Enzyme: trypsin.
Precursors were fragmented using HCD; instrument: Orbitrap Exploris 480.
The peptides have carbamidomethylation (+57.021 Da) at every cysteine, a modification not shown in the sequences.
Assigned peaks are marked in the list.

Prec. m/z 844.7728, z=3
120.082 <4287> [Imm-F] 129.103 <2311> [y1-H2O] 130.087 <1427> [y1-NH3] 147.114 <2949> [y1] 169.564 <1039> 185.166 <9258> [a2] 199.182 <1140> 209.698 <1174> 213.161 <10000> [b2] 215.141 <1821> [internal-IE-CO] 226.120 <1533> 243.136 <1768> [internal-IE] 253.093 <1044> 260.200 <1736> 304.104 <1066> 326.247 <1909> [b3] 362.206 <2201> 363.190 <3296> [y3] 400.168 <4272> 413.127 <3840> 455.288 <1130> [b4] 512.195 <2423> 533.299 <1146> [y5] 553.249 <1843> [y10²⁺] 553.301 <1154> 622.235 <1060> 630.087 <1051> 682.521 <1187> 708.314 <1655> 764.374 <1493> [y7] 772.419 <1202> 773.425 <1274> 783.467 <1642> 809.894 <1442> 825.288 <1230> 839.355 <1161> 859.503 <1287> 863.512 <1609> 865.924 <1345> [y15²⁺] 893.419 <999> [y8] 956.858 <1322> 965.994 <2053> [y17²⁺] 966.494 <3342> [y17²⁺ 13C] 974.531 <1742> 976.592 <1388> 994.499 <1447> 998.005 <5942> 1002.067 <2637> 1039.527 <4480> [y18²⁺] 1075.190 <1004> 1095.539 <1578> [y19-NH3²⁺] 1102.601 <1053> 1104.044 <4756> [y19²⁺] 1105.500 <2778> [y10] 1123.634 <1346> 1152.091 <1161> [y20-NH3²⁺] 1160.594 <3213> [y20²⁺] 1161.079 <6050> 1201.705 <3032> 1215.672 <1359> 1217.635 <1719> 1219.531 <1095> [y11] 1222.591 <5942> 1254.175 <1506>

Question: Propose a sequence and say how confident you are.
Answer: VLIEFSLLRLENPDEACAVSQ[+0.9840]K (0.95)

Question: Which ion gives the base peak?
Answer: Identity of m/z 213.161: b2 - the first 2 residues (VL), charge 1+.

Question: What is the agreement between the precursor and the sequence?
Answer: The calculated m/z comes out at 844.7720, for an error of +1.0 ppm.

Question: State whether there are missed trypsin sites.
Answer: The sequence shows 1: after R9.

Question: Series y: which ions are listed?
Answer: y1, y3, y5, y7, y8, y10, y11, y15, y17, y18, y19 and y20.